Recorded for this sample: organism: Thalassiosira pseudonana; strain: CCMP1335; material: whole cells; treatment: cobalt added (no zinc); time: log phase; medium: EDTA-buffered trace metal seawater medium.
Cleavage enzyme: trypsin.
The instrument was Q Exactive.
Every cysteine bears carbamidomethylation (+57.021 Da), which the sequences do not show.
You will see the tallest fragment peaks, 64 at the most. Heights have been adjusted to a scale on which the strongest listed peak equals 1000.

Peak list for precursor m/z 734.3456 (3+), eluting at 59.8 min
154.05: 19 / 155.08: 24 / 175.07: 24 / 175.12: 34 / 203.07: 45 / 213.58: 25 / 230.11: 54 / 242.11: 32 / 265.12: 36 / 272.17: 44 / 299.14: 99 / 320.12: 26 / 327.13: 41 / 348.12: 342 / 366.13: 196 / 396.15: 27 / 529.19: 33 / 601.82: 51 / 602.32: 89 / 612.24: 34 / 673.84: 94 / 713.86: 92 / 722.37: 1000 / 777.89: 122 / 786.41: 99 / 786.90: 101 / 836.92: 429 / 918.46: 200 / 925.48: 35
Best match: DSYYTQPGSPYNEASIRPR, very high, 99%
Modified residues: none
Calculated mass: 2200.0185 Da
Mass error: -1.6 ppm
Bond coverage: 8 of 18
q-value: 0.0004
Observed mass: 2200.015 Da
Stretches of unproven order: D1-S2, T5-Q6, G8-S9, P10-R17
Peak identities: 722.37 -> y13^2, 836.92 -> y15^2, 348.12 -> b3-H2O, 918.46 -> y16^2, 366.13 -> b3, 777.89 -> y14-NH3^2, 299.14 -> internal-YY-CO, 673.84 -> y12^2, 713.86 -> y13-NH3^2, 230.11 -> internal-TQ, 601.82 -> y10^2, 203.07 -> b2, 272.17 -> y2, 327.13 -> internal-YY, 265.12 -> internal-YT, 925.48 -> y8-NH3, 175.12 -> y1, 529.19 -> b4, 242.11 -> internal-PGS, 155.08 -> internal-PG, 175.07 -> a2